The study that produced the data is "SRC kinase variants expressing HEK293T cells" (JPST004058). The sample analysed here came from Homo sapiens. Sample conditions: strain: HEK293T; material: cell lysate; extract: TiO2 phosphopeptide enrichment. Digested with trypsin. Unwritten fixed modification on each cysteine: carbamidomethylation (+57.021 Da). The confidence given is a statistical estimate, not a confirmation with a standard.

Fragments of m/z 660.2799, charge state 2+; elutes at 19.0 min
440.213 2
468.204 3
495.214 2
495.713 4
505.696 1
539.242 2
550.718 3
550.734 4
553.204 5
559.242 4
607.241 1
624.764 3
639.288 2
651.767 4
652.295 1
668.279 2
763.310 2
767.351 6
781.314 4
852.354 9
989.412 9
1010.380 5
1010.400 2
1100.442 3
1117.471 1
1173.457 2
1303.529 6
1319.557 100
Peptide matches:
* AMQHAEVY(+79.97)YK: 98%
PTMs: phosphorylation on Y8; Chemical formula: C56H83N14O19PS; Share of listed intensity explained: 90%; Bonds covered: 9 of 9; Protein's organism: Homo sapiens; Observed mass: 1318.545 Da
Assigned peaks: 553.204 y3, 781.314 y5, 852.354 y6, 989.412 y7, 495.214 y7^2, 1117.471 y8, 559.242 y8^2, 624.764 y9^2, 468.204 b4, 539.242 b5, 668.279 b6, 767.351 b7, 1010.380 b8, 505.696 b8^2, 1173.457 b9, 763.310 y5-H2O, 1100.442 y8-NH3, 550.734 y8-NH3^2, 651.767 parent-NH3^2, 1319.557 parent